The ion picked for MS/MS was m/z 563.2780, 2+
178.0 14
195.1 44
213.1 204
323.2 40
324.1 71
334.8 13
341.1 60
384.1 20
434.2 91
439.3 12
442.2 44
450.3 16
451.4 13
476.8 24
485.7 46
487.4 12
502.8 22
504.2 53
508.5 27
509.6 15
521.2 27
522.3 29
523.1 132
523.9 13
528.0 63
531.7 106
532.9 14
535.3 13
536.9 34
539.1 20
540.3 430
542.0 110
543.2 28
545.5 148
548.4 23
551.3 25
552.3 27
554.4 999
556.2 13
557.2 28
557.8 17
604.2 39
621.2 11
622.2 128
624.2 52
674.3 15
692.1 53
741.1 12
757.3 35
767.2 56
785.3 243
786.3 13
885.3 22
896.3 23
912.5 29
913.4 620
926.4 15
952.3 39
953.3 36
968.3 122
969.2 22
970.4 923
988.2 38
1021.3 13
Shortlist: {"(tmtpro)-ESTYQGH": "99%"}
Explained intensity: 64% | Bond coverage: 6 of 6 | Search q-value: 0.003 | Protein: Cytochrome c oxidase subunit 3 (MT-CO3, P00414) | Residues: 64-70 | Species: Homo sapiens | Order not shown by the fragments: none
Matched peaks:
213.1: y2
324.1: y3-17
341.1: y3
434.2: b1
504.2: y4
521.2: b2
554.4: p-18(2+)
604.2: b3-18
622.2: b3
692.1: y6
767.2: b4-18
785.3: b4
786.3: b4 M+1
896.3: b5-17
913.4: b5
952.3: b6-18
970.4: b6

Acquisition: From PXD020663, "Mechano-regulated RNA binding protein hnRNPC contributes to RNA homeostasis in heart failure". Sample from Homo sapiens. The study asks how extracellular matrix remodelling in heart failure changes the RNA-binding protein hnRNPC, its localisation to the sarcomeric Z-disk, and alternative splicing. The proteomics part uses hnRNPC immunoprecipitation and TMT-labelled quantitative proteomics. Peptides were generated by digestion with trypsin. Mass spectrometer Orbitrap Fusion Lumos, fragmentation CID. MS2 resolution: low (0.5 m/z tolerance).